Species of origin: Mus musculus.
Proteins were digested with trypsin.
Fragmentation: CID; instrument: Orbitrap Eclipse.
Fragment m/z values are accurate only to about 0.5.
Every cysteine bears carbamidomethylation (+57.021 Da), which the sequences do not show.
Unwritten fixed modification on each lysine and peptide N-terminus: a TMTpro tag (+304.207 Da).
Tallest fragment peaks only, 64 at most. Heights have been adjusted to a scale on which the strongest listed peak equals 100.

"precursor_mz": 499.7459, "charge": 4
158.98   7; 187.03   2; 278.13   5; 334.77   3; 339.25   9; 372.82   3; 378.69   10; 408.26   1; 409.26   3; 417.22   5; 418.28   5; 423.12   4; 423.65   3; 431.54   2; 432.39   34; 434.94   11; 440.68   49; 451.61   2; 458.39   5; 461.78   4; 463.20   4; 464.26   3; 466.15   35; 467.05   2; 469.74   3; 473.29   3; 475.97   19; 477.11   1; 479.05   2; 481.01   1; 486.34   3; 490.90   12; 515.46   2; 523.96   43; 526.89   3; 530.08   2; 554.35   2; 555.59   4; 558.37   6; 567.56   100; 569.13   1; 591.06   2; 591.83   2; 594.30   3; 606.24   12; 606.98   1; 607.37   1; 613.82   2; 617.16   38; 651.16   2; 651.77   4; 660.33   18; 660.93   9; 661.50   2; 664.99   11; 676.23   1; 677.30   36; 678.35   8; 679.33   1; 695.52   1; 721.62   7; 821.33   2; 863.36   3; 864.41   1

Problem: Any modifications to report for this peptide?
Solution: No, none.

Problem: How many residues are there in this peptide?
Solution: It has 14 residues.

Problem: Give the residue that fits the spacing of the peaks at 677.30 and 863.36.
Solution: The gap amounts to 186.06; the matching residue is tryptophan (W) at residue mass 186.08.

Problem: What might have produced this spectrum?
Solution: WDAWSGSNAYHIER
Est. probability: 99%
Other contenders: none

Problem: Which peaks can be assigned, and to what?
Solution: 567.56 = y10++, 440.68 = y11+++, 523.96 = y9++, 677.30 = b3, 432.39 = b4++, 475.97 = b5++, 660.33 = y11++, 606.24 = b2, 378.69 = y10+++, 339.25 = b3++, 678.35 = b3 isotope, 158.98 = imm W, 417.22 = y3, 463.20 = a1, 863.36 = b4, 864.41 = b4 isotope

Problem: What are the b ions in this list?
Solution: b2, b3, b4 and b5.